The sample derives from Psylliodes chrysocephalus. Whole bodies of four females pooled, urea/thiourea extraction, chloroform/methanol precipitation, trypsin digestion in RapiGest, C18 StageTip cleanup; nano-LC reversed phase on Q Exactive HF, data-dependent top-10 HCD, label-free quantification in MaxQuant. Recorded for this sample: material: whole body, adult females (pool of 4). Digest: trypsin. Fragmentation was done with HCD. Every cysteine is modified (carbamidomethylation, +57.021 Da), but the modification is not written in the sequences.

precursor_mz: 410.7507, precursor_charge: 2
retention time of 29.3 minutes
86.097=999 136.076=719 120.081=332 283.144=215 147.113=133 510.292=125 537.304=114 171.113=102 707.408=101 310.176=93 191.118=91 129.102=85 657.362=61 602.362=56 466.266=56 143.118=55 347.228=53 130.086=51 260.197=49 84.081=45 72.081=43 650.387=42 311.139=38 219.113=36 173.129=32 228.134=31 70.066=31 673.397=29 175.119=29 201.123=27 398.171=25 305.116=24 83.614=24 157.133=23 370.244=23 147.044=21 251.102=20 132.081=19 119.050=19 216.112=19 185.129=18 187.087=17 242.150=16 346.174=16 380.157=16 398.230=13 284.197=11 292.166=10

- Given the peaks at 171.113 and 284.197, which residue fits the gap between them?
  Difference 113.084, in line with leucine or isoleucine (L/I) (residue mass 113.084).

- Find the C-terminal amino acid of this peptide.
  Lysine [K].

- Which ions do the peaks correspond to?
  72.081 Imm-V | 84.081 Imm-K-NH3 | 86.097 Imm-L/I | 129.102 y1-H2O | 130.086 y1-NH3 | 136.076 Imm-Y | 143.118 a2 | 147.113 y1 | 157.133 internal-IA-CO | 171.113 b2 | 185.129 internal-IA | 228.134 internal-AGV | 242.150 internal-GIA | 284.197 b3 | 292.166 y2-H2O | 310.176 y2 | 466.266 y4 | 537.304 y5 | 650.387 y6 | 707.408 y7

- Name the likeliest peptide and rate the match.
  * LGIAGVYK	0.99